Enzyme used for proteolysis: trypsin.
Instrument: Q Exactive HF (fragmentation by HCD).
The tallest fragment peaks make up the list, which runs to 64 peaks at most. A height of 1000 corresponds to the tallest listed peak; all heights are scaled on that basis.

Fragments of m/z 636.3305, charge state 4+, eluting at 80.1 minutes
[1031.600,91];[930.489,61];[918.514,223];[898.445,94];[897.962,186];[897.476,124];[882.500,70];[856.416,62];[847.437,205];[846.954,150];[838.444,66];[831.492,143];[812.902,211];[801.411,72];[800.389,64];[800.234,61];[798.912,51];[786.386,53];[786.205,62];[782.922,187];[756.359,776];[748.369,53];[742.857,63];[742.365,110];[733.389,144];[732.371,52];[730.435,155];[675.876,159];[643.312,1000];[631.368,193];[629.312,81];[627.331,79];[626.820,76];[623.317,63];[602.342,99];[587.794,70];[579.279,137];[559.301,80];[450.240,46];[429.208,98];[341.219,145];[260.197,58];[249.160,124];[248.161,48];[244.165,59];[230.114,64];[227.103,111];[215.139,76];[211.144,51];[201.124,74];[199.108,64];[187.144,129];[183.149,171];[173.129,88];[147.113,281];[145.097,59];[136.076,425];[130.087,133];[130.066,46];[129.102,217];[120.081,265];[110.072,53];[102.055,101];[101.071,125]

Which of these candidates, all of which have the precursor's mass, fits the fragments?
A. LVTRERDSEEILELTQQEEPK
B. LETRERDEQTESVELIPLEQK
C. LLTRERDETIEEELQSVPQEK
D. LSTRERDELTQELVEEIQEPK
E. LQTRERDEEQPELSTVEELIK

Candidate E: LQTRERDEEQPELSTVEELIK. Matched fragment ions of the b and y series: 2 for A, 2 for B, 1 for C, 3 for D and 14 for E.

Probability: 98%
Peak annotations: b10^2 = 643.312, b12^2 = 756.359, y1 = 147.113, y8 = 918.514, y1-H2O = 129.102, b13^2 = 812.902, y5 = 631.368, y6 = 730.435, b9^2 = 579.279, y1-NH3 = 130.087, y3^2 = 187.144, Q immonium = 101.071, internal-PE = 227.103, E immonium = 102.055, b10^3 = 429.208, y9 = 1031.600, internal-LS-CO = 173.129, internal-PELSTV = 627.331, internal-LS = 201.124, internal-PE-CO = 199.108, internal-QT = 230.114, b14^2 = 856.416, y2 = 260.197, b7^2 = 450.240